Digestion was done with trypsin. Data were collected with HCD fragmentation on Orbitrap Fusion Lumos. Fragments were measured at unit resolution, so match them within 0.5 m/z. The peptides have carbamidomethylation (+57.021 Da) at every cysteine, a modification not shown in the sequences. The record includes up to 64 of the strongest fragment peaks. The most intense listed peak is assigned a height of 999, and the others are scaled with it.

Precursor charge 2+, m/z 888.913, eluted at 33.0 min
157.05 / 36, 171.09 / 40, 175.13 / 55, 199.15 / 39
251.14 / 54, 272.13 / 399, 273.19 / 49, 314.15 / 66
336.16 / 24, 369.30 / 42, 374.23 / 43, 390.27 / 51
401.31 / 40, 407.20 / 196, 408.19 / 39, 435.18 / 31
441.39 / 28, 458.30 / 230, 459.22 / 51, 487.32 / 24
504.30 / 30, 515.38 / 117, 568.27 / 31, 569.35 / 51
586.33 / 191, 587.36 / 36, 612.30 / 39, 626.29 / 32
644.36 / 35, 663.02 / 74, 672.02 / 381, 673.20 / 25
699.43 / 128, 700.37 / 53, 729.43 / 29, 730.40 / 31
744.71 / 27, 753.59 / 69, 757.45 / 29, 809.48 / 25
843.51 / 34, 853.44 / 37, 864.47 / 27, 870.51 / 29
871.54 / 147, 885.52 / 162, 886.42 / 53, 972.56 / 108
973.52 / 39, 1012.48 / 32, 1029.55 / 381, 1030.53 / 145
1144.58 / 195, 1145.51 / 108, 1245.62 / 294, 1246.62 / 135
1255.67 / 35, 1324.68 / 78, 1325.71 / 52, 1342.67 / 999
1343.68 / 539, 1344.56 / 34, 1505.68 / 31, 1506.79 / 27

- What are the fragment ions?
  175.13 y1; 401.31 y3; 458.30 y4; 586.33 y5; 699.43 y6; 885.52 y7; 972.56 y8; 1029.55 y9; 515.38 y9²⁺; 1144.58 y10; 1245.62 y11; 1342.67 y12; 672.02 y12²⁺; 1505.68 y13; 753.59 y13²⁺; 157.05 b2; 272.13 b3; 435.18 b4; 568.27 y5-H2O; 569.35 y5-NH3; 1012.48 y9-NH3; 1324.68 y12-H2O; 730.40 b7-H2O; 407.20 a4; 504.30 a5; 864.47 a9; 459.22 y4 M+1; 587.36 y5 M+1; 700.37 y6 M+1; 886.42 y7 M+1; 973.52 y8 M+1; 1030.53 y9 M+1; 1145.51 y10 M+1; 1246.62 y11 M+1; 1343.68 y12 M+1; 1506.79 y13 M+1

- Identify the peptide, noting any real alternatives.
  VGDYPTDGSWIQGPER [99%]

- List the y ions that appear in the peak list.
  y1, y3, y4, y5, y6, y7, y8, y9, y10, y11, y12 and y13.